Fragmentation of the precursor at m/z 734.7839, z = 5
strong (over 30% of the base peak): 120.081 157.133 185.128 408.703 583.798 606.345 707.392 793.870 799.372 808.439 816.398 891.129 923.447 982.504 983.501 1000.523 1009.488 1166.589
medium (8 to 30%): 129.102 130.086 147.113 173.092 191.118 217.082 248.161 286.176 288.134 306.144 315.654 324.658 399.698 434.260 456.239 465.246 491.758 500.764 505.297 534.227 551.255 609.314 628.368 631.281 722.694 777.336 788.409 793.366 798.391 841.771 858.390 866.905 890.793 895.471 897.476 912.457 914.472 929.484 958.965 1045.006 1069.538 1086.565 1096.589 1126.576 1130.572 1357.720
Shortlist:
- QVEHGPPALAFSALSEEIKKEIEPSSSTTTASVTK, 0.99
Theoretical neutral mass: 3668.8785 Da; Matched intensity: 78%; Protein match: Cardiomyopathy-associated protein 5 (CMYA5, Q8N3K9); Species: Homo sapiens; Neutral mass: 3668.883 Da
Fragment matches:
147.11 → y1
248.16 → y2
434.26 → y4
505.30 → y5
606.35 → y6
707.39 → y7
808.44 → y8
895.47 → y9
982.50 → y10
491.76 → y10(2+)
1069.54 → y11
1166.59 → y12
583.80 → y12(2+)
897.48 → y17(2+)
1126.58 → y21(2+)
841.77 → y24(3+)
890.79 → y25(3+)
914.47 → y26(3+)
551.26 → b5
324.66 → b6(2+)
816.40 → b8
408.70 → b8(2+)
929.48 → b9
465.25 → b9(2+)
1000.52 → b10
500.76 → b10(2+)
129.10 → y1-H2O
130.09 → y1-NH3
534.23 → b5-NH3
631.28 → b6-NH3
315.65 → b6-H2O(2+)
798.39 → b8-H2O
799.37 → b8-NH3
399.70 → b8-H2O(2+)
912.46 → b9-NH3
456.24 → b9-H2O(2+)
983.50 → b10-NH3
1130.57 → b11-NH3
788.41 → a8
157.13 → int AL-CO
173.09 → int TA
185.13 → int AL
217.08 → int SE
288.13 → int AFS-H2O
306.14 → int AFS
120.08 → immonium F
891.13 → y25(3+) 13C

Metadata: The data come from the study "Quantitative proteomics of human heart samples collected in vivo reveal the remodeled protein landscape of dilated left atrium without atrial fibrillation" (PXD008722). The sample under study is from Homo sapiens. Sample details: material: right atrium biopsy; clinical group: mitral valve regurgitation; fraction: 1. The proteins underwent trypsin digestion. The mass spectrometer used was Q Exactive, with HCD as the fragmentation method.